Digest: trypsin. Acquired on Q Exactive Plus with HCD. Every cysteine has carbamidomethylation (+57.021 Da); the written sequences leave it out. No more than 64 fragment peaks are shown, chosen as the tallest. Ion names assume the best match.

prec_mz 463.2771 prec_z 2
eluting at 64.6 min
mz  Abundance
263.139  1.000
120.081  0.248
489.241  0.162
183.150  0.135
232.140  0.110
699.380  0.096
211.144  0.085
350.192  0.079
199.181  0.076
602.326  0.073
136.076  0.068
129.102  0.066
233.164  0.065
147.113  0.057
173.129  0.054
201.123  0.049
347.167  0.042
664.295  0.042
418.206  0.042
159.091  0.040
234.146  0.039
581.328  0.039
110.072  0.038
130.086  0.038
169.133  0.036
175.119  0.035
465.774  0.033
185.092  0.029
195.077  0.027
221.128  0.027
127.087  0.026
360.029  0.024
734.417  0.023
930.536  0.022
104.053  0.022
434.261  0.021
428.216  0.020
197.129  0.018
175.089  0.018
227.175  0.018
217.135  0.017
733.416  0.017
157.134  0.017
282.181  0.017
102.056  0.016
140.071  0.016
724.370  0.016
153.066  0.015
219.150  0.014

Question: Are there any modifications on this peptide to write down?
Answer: Yes. Modification entry: deamidation on N7.

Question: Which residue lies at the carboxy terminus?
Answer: R (arginine).

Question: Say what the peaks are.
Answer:
  175.12 y1
  199.18 a2
  227.18 b2
  232.14 y2
  282.18 PLA internal
  347.17 y3
  350.19 y7++
  418.21 y4
  489.24 y5
  602.33 y6
  699.38 y7

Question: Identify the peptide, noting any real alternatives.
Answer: LLPLAAN(+0.98)GR
Estimated confidence: 99%